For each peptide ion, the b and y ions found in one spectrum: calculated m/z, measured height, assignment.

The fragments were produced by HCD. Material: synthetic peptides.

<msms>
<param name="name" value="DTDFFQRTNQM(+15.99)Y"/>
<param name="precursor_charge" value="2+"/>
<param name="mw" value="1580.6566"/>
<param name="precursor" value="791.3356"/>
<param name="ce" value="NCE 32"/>
<x>332.109 329.117 217.082 1103.494 956.425 1125.496 182.081 479.177 828.367 1253.555 910.405 627.281 1011.453 626.246 1250.562 1365.589 457.175 754.304 552.251 571.218</x>
<rel>999 443 362 348 305 304 302 255 241 240 210 156 103 81 74 60 42 24 17 13</rel>
<ann>"b3" "y2" "b2" "y8" "y7" "b9" "y1" "b4" "y6" "b10" "b7" "b10^2" "b8" "b5" "y9" "y10" "y3" "b6" "y8^2" "y4"</ann>
</msms>

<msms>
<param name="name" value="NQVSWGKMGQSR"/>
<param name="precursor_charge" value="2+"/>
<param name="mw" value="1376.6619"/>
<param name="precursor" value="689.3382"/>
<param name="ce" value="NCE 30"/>
<x>243.109 1036.499 763.388 1135.568 949.467 342.177 578.271 568.287 672.310 447.231 518.753 706.366 429.209 175.119 632.317 475.237 262.151</x>
<rel>999 945 568 376 344 336 301 243 242 153 121 119 113 75 72 27 26</rel>
<ann>"b2" "y9" "y7" "y10" "y8" "b3" "y5" "y10^2" "b6" "y4" "y9^2" "y6" "b4" "y1" "y11^2" "y8^2" "y2"</ann>
</msms>

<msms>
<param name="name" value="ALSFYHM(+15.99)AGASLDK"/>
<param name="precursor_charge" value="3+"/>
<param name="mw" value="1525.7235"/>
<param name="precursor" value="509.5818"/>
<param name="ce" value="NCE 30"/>
<x>671.808 554.758 185.128 473.227 147.113 628.292 661.352 262.140 808.387 590.314 945.446 728.350 462.256 719.351 375.224 1108.509</x>
<rel>999 295 254 241 197 134 133 133 113 105 86 79 57 38 36 26</rel>
<ann>"y12^2" "y10^2" "b2" "y9^2" "y1" "y11^2" "y7" "y2" "y8" "y6" "y9" "y13^2" "y4" "b6" "y3" "y10"</ann>
</msms>

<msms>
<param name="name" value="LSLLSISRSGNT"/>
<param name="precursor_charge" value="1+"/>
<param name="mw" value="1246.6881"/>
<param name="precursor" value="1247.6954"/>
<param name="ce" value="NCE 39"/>
<x>201.123 314.207 514.324 1128.637 870.541 427.292 534.263 621.295 821.411 734.379 957.573 1014.594</x>
<rel>999 822 264 253 183 164 75 74 71 57 43 42</rel>
<ann>"b2" "b3" "b5" "b11" "b8" "b4" "y5" "y6" "y8" "y7" "b9" "b10"</ann>
</msms>

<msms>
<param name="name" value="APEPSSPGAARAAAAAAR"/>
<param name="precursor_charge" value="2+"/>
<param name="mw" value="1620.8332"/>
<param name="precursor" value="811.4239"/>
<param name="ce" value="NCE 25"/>
<x>662.858 727.379 175.119 527.299 1447.729 775.905 570.815 298.140 569.257 688.849 724.368 601.342 169.097 246.156</x>
<rel>999 234 115 58 47 40 38 37 21 19 16 14 14 10</rel>
<ann>"y15^2" "y16^2" "y1" "y12^2" "b17" "y17^2" "y13^2" "b3" "b6" "b16^2" "b17^2" "y7" "b2" "y2"</ann>
</msms>

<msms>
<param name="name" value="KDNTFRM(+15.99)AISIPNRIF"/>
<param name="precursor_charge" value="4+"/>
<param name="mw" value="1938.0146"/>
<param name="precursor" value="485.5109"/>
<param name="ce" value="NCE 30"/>
<x>646.367 323.687 590.793 549.314 490.735 547.277 166.086 394.197 455.216 435.271 846.483 244.129 554.291 502.257 980.462 1180.578 759.451 358.172 303.813</x>
<rel>999 551 411 224 179 147 91 60 34 30 22 20 20 12 10 10 10 5 5</rel>
<ann>"y5" "y5^2" "b10^2" "y4" "b8^2" "b9^2" "y1" "b10^3" "b7^2" "y3" "y7" "b2" "b14^3" "b13^3" "b8" "b10" "y6" "b3" "b7^3"</ann>
</msms>

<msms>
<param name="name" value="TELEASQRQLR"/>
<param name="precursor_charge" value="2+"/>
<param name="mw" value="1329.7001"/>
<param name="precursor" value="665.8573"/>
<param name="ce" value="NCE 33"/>
<x>550.812 231.098 429.749 175.119 344.182 1156.596 416.262 473.224 915.453 1043.512 615.333 288.203 494.270 544.261 858.490 987.533 787.453 350.714 394.230 572.363 1100.617 578.801</x>
<rel>999 760 663 517 198 154 102 99 71 65 61 60 49 37 31 27 26 24 23 22 18 15</rel>
<ann>"y9^2" "b2" "y7^2" "y1" "b3" "b10" "y3" "b4" "b8" "b9" "y10^2" "y2" "y8^2" "b5" "y7" "y8" "y6" "y5^2" "y6^2" "y4" "y9" "b10^2"</ann>
</msms>

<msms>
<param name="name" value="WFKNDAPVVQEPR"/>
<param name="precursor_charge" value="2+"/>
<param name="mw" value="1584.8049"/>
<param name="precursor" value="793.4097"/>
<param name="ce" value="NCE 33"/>
<x>824.462 272.172 1124.569 895.500 626.836 1010.527 1252.664 334.155 529.273 529.277 628.341 576.293 700.370 401.214 762.357 691.320 175.119 727.410 706.354 462.250 412.735 1399.733 430.208 958.478 1314.648 1057.547 593.306 859.410 448.253</x>
<rel>999 603 603 565 412 306 177 155 143 143 133 114 94 91 77 65 52 44 28 28 25 18 17 13 13 10 4 4 3</rel>
<ann>"y7" "y2" "y10" "y8" "y11^2" "y9" "y11" "b2" "y4" "b9^2" "y5" "b4" "y12^2" "y3" "b6" "b5" "y1" "y6" "b12^2" "b3" "y7^2" "y12" "b7^2" "b8" "b11" "b9" "b10^2" "b7" "y8^2"</ann>
</msms>

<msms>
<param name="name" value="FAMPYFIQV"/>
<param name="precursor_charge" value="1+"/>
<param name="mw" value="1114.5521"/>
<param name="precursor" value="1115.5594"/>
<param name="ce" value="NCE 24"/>
<x>766.413 870.422 757.338 998.480 897.454 610.269 506.297 246.145 359.229 350.153 447.206 219.113</x>
<rel>999 747 470 328 240 116 59 47 32 23 14 8</rel>
<ann>"y6" "b7" "b6" "b8" "y7" "b5" "y4" "y2" "y3" "b3" "b4" "b2"</ann>
</msms>

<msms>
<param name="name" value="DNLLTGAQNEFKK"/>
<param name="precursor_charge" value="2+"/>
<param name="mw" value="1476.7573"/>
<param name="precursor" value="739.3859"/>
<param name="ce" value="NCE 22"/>
<x>1022.527 343.161 921.479 681.872 1135.611 456.245 230.077 624.851 568.309 557.293 147.113 793.420 511.767 685.352 864.457</x>
<rel>999 955 678 560 486 478 445 332 279 251 203 152 145 136 112</rel>
<ann>"y9" "b3" "y8" "y12^2" "y10" "b4" "b2" "y11^2" "y10^2" "b5" "y1" "y6" "y9^2" "b7" "y7"</ann>
</msms>